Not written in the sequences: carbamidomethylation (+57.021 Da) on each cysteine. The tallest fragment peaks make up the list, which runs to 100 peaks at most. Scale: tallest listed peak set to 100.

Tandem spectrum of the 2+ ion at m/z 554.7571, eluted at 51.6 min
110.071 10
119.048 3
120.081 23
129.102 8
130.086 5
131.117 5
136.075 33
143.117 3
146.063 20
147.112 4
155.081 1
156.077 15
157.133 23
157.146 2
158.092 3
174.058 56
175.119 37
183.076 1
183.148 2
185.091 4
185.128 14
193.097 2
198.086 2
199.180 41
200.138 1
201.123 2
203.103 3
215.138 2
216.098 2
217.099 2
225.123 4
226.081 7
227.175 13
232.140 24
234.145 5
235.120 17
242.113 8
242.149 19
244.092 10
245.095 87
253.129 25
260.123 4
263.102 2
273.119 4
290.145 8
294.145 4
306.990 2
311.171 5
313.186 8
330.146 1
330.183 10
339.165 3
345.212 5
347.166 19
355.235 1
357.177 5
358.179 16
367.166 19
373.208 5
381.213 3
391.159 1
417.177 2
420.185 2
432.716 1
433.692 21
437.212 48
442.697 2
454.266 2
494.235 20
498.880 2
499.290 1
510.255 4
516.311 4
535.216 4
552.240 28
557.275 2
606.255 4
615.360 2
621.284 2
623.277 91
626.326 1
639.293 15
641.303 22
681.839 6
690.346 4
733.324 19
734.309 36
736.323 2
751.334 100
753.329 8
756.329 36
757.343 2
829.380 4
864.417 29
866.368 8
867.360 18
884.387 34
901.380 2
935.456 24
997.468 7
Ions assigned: 175.119 (y1) | 290.145 (y2) | 437.212 (y3) | 552.240 (y4) | 623.277 (y5) | 751.334 (y6) | 864.417 (y7) | 432.716 (y7^2) | 935.456 (y8) | 174.058 (b1) | 245.095 (b2) | 358.179 (b3) | 557.275 (b5) | 158.092 (y1-17) | 273.119 (y2-17) | 420.185 (y3-17) | 535.216 (y4-17) | 606.255 (y5-17) | 733.324 (y6-18) | 734.309 (y6-17) | 367.166 (y6-18^2) | 146.063 (a1) | 217.099 (a2) | 330.183 (a3) | 157.133 (int AL-28) | 185.128 (int AL) | 242.149 (int LQ) | 263.102 (int DF) | 313.186 (int ALQ) | 120.081 (Imm-F)
What it could be:
- [+42.0106]-MALQADFDR - high, 99%
Monoisotopic mass: 1107.5019 Da
Mass error: -2.0 ppm
Cleavages seen: 8 of 8
Measured neutral mass: 1107.500 Da
Residues whose order the peaks leave open: none

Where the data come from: The sample originates from Homo sapiens. Protease for the digest: trypsin. Fragmentation by HCD.